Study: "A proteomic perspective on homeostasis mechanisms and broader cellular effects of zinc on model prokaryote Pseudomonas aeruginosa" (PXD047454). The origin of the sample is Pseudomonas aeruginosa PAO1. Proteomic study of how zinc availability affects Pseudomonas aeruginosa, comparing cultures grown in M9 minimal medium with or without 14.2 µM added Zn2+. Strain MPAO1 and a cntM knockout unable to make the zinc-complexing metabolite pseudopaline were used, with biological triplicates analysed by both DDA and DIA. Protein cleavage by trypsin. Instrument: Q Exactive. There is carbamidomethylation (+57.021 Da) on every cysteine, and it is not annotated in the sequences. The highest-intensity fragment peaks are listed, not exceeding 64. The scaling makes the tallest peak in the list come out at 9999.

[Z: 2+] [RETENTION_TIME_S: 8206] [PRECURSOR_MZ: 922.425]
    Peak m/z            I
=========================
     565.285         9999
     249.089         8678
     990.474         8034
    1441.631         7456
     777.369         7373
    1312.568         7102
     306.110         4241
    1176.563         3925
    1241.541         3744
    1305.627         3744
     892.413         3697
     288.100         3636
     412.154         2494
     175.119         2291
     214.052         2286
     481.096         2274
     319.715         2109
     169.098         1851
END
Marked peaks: 175.119 (y1), 565.285 (y4), 777.369 (y6), 990.474 (y8), 1176.563 (y10), 249.089 (b2), 412.154 (b3)
Sequences that fit:
#1 TM[Oxidation]YQQSVVNPDGFWR, 0.99
Theoretical neutral mass: 1842.8359 Da | Share of listed intensity explained: 50% | Backbone bonds with an ion: 7 of 14 | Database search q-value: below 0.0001